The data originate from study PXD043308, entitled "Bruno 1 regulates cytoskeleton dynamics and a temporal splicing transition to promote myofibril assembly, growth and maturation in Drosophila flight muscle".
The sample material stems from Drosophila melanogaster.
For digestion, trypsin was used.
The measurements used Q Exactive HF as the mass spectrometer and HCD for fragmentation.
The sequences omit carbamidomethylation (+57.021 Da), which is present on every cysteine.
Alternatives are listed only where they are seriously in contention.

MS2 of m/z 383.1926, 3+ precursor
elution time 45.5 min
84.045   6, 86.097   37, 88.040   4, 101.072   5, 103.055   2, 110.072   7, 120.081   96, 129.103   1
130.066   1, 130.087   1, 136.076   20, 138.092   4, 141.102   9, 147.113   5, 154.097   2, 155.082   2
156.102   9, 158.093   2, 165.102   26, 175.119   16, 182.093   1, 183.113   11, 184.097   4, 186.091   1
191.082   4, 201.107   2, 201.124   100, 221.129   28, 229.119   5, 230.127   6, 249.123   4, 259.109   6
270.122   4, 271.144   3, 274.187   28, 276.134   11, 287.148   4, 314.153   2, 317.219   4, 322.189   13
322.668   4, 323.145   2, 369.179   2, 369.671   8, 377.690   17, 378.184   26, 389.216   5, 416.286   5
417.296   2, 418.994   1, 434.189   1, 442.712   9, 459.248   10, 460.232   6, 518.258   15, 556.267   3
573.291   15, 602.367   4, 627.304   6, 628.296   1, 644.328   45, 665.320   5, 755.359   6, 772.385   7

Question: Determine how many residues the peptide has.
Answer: It has 9 residues.

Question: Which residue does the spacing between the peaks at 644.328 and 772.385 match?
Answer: The gap comes to 128.057. The residue that fits is glutamine (Q), residue mass 128.059.

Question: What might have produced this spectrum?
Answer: DLFQANHFR
Match confidence: very strong

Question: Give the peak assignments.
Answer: immonium Q-NH3 84.05, immonium L/I 86.10, a(1) 88.04, immonium Q 101.07, immonium H 110.07, immonium F 120.08, y(1)-NH3 158.09, y(1) 175.12, a(2) 201.12, b(2) 229.12, y(3)^2 230.13, FQ internal 276.13, y(4)^2 287.15, y(5)-NH3^2 314.15, y(2) 322.19, y(5)^2 322.67, ANH internal 323.15, y(6)-NH3^2 378.18, LFQ internal 389.22, y(3) 459.25, y(7)^2 460.23, y(4)-NH3 556.27, y(4) 573.29, y(5)-NH3 627.30, y(5) 644.33, y(6)-NH3 755.36, y(6) 772.39

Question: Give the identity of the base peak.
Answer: Ion a(2) is the peak at m/z 201.124: the first 2 residues (DL), charge 1+, minus CO.

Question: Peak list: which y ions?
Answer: y1, y2, y3, y4, y5, y6 and y7.